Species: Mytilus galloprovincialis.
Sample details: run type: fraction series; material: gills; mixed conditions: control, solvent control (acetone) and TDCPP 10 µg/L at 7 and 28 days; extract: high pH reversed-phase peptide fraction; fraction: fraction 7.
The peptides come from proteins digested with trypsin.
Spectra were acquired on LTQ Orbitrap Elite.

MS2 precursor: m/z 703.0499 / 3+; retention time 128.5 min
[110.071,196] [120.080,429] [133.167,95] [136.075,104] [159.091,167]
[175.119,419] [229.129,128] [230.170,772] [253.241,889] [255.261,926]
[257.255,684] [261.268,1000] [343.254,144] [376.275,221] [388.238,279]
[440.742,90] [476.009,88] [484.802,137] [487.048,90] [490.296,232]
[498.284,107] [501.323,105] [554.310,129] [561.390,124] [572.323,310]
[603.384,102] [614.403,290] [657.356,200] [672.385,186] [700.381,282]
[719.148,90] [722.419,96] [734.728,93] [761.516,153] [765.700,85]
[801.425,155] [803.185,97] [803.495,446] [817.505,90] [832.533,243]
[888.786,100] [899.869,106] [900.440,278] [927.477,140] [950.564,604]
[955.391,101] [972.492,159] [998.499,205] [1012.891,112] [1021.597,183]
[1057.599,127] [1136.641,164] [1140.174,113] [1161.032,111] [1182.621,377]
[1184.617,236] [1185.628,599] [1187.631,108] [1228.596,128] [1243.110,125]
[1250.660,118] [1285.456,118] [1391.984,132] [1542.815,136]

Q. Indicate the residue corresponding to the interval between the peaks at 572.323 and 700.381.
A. For a gap of 128.058, the match is glutamine (Q), with residue mass 128.059.

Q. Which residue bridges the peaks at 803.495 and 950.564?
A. The step is 147.069; phenylalanine (F) has residue mass 147.068 and matches it.

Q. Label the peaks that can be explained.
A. {"120.080": "immonium F", "175.119": "y1", "230.170": "whole tag", "388.238": "b2", "490.296": "y4", "554.310": "b4-H2O", "572.323": "b4", "603.384": "y5", "672.385": "a5", "700.381": "b5", "801.425": "b6", "803.495": "y7", "950.564": "y8", "972.492": "b8", "1021.597": "y9"}

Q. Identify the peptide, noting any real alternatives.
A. [+229.1629]-GTPSQTGNNAFVTITITR
Certainty: 99%

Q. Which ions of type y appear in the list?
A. y1, y4, y5, y7, y8 and y9.

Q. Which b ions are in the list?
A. b2, b4, b5, b6 and b8.

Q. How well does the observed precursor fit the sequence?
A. The calculated m/z equals 703.0497; accordingly, the error equals +0.3 ppm.

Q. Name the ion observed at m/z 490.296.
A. m/z 490.296 is assigned as y4, that is, the last 4 residues (TITR), charge 1+.